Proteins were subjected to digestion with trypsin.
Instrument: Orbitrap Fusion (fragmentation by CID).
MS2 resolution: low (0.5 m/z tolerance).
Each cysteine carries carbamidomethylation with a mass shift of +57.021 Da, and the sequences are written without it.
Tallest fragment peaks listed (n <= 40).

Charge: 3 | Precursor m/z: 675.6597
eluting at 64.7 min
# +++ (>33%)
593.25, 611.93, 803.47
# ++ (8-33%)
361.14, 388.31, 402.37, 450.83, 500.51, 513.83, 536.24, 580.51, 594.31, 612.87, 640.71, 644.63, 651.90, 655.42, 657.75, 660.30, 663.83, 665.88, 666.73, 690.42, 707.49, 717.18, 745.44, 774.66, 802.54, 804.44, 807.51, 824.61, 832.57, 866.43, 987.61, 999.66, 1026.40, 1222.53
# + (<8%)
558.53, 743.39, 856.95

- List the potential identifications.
  DGRFTLLPVCCLGNCDK
How sure: 0.99

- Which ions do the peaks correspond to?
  {"402.37": "b7²⁺", "450.83": "b8²⁺", "500.51": "b9²⁺", "513.83": "y8²⁺", "536.24": "y4", "580.51": "b10²⁺", "593.25": "y5", "594.31": "y5 isotope", "611.93": "y10²⁺", "660.30": "b11²⁺", "690.42": "b6", "717.18": "b12²⁺", "745.44": "b13²⁺", "802.54": "b14²⁺", "803.47": "b7", "804.44": "b7 isotope", "866.43": "y7", "999.66": "b9", "1026.40": "y8", "1222.53": "y10"}

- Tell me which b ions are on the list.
  b6, b7, b8, b9, b10, b11, b12, b13 and b14.